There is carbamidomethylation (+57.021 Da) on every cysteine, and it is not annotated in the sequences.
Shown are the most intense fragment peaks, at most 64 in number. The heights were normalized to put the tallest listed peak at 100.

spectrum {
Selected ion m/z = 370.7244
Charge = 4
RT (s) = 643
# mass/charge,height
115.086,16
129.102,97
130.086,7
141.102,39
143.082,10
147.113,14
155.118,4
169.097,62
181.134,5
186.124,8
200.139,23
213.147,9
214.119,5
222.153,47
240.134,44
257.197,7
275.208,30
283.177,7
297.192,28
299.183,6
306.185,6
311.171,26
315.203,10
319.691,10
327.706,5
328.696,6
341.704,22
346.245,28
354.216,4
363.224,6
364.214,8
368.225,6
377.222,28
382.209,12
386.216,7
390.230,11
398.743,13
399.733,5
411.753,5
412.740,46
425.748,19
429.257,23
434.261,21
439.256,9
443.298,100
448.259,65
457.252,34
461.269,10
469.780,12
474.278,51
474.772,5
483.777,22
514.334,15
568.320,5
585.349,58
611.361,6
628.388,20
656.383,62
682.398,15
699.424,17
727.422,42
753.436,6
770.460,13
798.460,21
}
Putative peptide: RAASAKPAAAAAPAKK (firm, 99%)
Formula: C64H114N22O18
Calculated mass: 1478.8681 Da
Precursor mass error: +0.2 ppm
Intensity explained: 69%
Backbone bonds with an ion: 13 of 15
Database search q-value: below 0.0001
Labelled peaks:
115.086	int AA-CO
129.102	y1-H2O
130.086	y1-NH3
141.102	int PA-CO
143.082	int AA
147.113	y1
169.097	int PA
200.139	int AK
214.119	int AAA
222.153	y4++
240.134	int PAA
257.197	y2-H2O
275.208	y2
297.192	int AKP
299.183	b3
311.171	int PAAA
341.704	b7++
346.245	y3
377.222	b8++
382.209	int PAAAA
386.216	b4
412.740	b9++
429.257	a5
439.256	b10-H2O++
443.298	y4
448.259	b10++
457.252	b5
474.772	b11-H2O++
483.777	b11++
514.334	y5
568.320	b6-NH3
585.349	b6
682.398	b7
753.436	b8

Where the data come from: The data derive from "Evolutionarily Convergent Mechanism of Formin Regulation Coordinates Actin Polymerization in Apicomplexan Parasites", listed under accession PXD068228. Organism of origin: Toxoplasma gondii ME49. The sample: strain: ME49; extract: in-gel tryptic digest. Proteins were digested with trypsin. Spectrometer: Orbitrap Eclipse.